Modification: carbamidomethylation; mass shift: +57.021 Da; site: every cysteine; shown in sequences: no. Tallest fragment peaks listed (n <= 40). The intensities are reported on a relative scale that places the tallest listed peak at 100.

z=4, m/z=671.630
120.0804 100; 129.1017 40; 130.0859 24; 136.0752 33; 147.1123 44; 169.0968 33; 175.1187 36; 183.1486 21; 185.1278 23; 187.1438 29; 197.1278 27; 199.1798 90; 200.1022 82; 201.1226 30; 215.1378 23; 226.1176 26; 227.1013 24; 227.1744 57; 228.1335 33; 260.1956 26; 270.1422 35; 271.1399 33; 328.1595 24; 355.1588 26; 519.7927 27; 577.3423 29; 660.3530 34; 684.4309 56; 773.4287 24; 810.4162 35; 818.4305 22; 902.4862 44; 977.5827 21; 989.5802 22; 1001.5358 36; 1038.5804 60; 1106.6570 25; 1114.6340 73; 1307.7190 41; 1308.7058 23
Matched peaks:
147.1123 y(1) +K
260.1956 y(2) +L
684.4309 y(6)
1038.5804 y(9) +PEQ
519.7927 y(9)++
1307.7190 y(12) +PAT
200.1022 b(2) +[Carbamyl]-GV
271.1399 b(3) +A
328.1595 b(4) +G
977.5827 b(10)
129.1017 y(1)-H2O
130.0859 y(1)-NH3
228.1335 internal-VAG
270.1422 internal-PAT
355.1588 internal-PEQ
Rank 1: [Carbamyl]-GVAGALRPLVQATVPATPEQPVLDLK
Confidence in the match: good
Other contenders: none in contention
PTMs: carbamylation on the N-terminus | Elemental formula: C120H203N33O36 | Theoretical neutral mass: 2682.5069 Da | Explained intensity: 38% | Bond coverage: 9 of 25 | Precursor neutral mass: 2682.491 Da | Stretches of unproven order: G1-V2, A5-V10, Q11-V14, P15-T17, P18-Q20, P21-D24

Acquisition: The sample originates from Homo sapiens. The sample was digested using trypsin. Fragmentation | HCD.